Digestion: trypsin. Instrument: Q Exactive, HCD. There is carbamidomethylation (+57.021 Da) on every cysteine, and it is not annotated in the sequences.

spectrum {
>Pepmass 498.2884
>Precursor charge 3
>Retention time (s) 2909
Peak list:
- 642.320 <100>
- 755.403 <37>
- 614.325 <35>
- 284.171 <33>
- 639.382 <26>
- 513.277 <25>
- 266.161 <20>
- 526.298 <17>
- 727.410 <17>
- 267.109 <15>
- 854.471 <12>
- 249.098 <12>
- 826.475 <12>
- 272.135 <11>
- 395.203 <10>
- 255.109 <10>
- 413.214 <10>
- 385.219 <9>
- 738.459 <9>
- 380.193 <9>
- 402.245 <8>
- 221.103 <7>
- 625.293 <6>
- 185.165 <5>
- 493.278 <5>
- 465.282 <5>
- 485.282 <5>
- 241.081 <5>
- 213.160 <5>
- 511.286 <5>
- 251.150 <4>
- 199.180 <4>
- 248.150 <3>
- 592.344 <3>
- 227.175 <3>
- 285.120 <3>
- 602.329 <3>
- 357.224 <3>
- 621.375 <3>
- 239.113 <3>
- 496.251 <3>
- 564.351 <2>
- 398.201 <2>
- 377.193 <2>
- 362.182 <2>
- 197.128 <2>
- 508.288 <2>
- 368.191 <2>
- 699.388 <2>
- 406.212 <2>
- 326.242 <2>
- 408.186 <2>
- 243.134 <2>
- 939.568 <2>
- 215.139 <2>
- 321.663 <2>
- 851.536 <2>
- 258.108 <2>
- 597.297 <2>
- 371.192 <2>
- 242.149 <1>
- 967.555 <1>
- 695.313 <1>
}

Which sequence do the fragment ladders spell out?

For the precursor at m/z 498.2884 in charge state 3+, the neutral mass is 1491.843 Da.

y series, C-terminal residue first, counted from water plus a proton (19.018):
y2 284.171: +265.153 = a gap that fits H + K (order open)
y3 413.214: +129.043 = E
y4 526.298: +113.084 = L/I
y5 639.382: +113.084 = L/I
y7 851.536: +212.154 = a gap that fits L/I + V (order open)
MH+ minus the last y ion: 641.31 = an unread stretch

In the b series, reading runs from the N-terminus and begins at a proton (1.007):
b2 272.135: +271.128 = a gap that fits D + R (order open)
b3 385.219: +113.084 = L/I
b4 513.277: +128.058 = Q
b5 642.320: +129.043 = E
b6 755.403: +113.083 = L/I
b7 854.471: +99.068 = V
b8 967.555: +113.084 = L/I

The steps fix [271.128]LQELVLLE[265.153], where a mass stands for residues that they leave open. Mass does not tell L from I, so L stands for either.

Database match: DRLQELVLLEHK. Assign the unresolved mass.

271.128 Da is DR, whose residues add up to 271.128.
265.153 Da is HK, whose residues add up to 265.154.
Whole peptide: calculated 1491.841 Da, measured 1491.843.

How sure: confident, 99%
Labelled peaks:
185.165 → internal LV-CO
199.180 → internal LL-CO
213.160 → internal LV
215.139 → internal EL-CO
227.175 → internal LL
239.113 → internal EH-CO
242.149 → internal LQ
243.134 → internal EL
249.098 → internal EH-H2O
255.109 → b2-NH3
258.108 → internal QE
266.161 → y2-H2O
267.109 → internal EH
272.135 → b2
284.171 → y2
321.663 → b5 2+
326.242 → internal LVL
357.224 → a3
362.182 → internal LEH-H2O
368.191 → b3-NH3
371.192 → internal LQE
380.193 → internal LEH
385.219 → b3
395.203 → y3-H2O
413.214 → y3
485.282 → a4
493.278 → internal LLEH
496.251 → b4-NH3
508.288 → y4-H2O
513.277 → b4
526.298 → y4
614.325 → a5
621.375 → y5-H2O
625.293 → b5-NH3
639.382 → y5
642.320 → b5
727.410 → a6
755.403 → b6
826.475 → a7
851.536 → y7
854.471 → b7
967.555 → b8